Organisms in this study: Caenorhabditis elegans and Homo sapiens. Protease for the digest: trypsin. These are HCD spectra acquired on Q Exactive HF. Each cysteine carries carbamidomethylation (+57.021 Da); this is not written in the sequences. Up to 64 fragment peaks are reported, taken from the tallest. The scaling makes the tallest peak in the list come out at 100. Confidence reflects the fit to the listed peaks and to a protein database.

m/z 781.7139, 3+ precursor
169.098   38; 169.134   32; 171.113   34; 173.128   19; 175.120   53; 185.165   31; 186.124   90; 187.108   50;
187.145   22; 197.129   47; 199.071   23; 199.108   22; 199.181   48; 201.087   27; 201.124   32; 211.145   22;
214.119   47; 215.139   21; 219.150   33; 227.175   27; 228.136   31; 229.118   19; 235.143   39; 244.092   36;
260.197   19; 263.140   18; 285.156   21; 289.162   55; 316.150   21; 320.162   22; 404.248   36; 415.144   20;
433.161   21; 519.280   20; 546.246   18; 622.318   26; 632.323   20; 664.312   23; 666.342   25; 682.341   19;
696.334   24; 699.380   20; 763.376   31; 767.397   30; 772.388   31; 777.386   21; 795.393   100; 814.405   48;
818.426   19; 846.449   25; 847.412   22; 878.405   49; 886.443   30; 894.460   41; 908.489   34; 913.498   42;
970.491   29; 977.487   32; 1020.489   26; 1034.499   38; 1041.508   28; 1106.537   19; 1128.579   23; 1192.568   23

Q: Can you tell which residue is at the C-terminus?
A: Arginine (R)

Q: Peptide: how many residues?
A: The peptide has 23 residues.

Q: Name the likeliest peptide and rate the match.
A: APAGGIDNVLNESAGVDVM(ox)LDNR
Assignment confidence: 99%

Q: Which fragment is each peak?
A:
mz,ion
289.162,y2
175.120,y1
878.405,y7
814.405,y7-CH4SO
1034.499,y9
169.098,b2
908.489,b10
763.376,y6
228.136,int. GGI
696.334,b8
664.312,y5
1192.568,y11
777.386,b9-H2O
699.380,y6-CH4SO

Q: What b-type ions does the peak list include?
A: b2, b8 and b10.

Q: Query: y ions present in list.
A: y1, y2, y5, y6, y7, y9 and y11.